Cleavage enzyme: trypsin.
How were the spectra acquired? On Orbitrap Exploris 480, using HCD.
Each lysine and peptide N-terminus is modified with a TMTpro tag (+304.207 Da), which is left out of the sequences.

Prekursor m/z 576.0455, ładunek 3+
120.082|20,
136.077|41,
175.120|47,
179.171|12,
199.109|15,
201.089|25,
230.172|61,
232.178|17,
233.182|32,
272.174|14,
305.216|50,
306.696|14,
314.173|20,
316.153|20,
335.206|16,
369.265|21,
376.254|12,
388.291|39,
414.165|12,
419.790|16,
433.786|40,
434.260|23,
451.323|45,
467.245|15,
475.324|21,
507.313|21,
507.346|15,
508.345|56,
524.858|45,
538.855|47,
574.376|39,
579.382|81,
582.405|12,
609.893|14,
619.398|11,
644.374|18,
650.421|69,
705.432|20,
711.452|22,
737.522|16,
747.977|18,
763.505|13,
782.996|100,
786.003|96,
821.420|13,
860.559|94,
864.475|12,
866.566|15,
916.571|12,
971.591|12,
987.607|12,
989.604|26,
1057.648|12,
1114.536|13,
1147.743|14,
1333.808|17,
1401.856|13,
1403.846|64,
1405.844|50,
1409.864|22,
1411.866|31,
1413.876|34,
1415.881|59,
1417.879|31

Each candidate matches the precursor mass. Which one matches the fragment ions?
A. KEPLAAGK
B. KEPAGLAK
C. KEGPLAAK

KEPLAAGK, labeled A. b and y ions that find a matching peak: 15 for A, 8 for B and 7 for C.

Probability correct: 0.99
Assigned peaks: 305.216 intact tag, 369.265 b1++, 433.786 b2++, 451.323 y1+, 508.345 y2+, 538.855 b4++, 574.376 b5++, 579.382 y3+, 609.893 b6++, 650.421 y4+, 737.522 b1+, 763.505 y5+, 860.559 y6+, 866.566 b2+, 971.591 y7-H2O+, 989.604 y7+, 1147.743 b5+